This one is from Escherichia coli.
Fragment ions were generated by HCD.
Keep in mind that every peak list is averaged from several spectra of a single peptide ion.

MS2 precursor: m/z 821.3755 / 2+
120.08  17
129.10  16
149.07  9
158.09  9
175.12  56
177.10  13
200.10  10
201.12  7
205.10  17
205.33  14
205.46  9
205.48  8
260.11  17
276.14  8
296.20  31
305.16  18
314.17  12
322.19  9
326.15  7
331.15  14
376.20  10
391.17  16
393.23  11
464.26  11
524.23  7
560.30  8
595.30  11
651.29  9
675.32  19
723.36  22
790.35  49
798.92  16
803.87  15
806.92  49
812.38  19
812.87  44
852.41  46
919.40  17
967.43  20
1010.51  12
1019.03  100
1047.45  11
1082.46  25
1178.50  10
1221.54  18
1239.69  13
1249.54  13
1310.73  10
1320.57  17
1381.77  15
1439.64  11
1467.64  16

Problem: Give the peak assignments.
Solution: 120.08 [F immonium]; 158.09 [y1-NH3]; 175.12 [y1]; 177.10 [a2]; 200.10 [internal-AQ]; 205.10 [b2]; 260.11 [internal-QM]; 276.14 [b3]; 305.16 [y2-NH3]; 322.19 [y2]; 331.15 [internal-QMA]; 376.20 [y3-NH3]; 393.23 [y3]; 464.26 [y4]; 524.23 [b9++]; 560.30 [b5]; 595.30 [y5]; 675.32 [b6]; 723.36 [y6]; 790.35 [b7]; 812.38 [precursor-H2O++]; 812.87 [precursor-NH3++]; 852.41 [y7]; 919.40 [b8]; 967.43 [y8]; 1047.45 [b9]; 1082.46 [y9]; 1178.50 [b10]; 1221.54 [y10-NH3]; 1249.54 [b11]; 1320.57 [b12]; 1439.64 [a13]; 1467.64 [b13]

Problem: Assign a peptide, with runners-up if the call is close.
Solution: GFAQRDDEQMAAFR (near certain, 99%)

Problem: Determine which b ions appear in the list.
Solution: b2, b3, b5, b6, b7, b8, b9, b10, b11, b12 and b13.